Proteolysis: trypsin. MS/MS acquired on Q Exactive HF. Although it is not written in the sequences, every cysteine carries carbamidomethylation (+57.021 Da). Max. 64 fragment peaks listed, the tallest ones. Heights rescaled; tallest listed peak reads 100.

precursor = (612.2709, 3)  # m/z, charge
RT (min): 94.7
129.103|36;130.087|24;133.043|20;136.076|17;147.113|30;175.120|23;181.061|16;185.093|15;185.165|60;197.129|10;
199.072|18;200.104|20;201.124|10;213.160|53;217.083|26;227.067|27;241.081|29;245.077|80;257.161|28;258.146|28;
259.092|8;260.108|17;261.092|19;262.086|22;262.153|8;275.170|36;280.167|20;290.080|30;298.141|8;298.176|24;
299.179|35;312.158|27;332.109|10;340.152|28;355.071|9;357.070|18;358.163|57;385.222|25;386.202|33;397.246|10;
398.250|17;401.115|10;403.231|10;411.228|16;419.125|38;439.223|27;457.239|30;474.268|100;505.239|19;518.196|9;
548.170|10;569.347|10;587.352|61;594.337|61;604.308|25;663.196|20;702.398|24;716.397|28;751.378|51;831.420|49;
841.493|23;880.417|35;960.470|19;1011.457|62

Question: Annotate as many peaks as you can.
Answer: 474.268 (y4) | 245.077 (b2) | 587.352 (y5) | 358.163 (b3) | 831.420 (y7) | 419.125 (CEE internal) | 275.170 (y2) | 129.103 (y1-H2O) | 386.202 (y3-NH3) | 457.239 (y4-NH3) | 147.113 (y1) | 258.146 (y2-NH3) | 257.161 (y2-H2O) | 340.152 (b3-H2O) | 716.397 (y6) | 227.067 (b2-H2O) | 439.223 (b4-H2O) | 217.083 (a2) | 385.222 (y3-H2O) | 130.087 (y1-NH3) | 133.043 (immonium C(cam)) | 960.470 (y8) | 401.115 (CEE-H2O internal) | 403.231 (y3) | 548.170 (CEEE internal) | 518.196 (VCEE internal)

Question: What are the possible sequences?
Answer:
1) EDIVCEEEDELAQQK | confident
Likely interfering peptide: VLMEFVENSR (2+), giving 175.120 (y1) | 213.160 (b2) | 262.153 (y2) | 505.239 (y4) | 604.308 (y5) | 751.378 (y6) | 880.417 (y7) | 1011.457 (y8)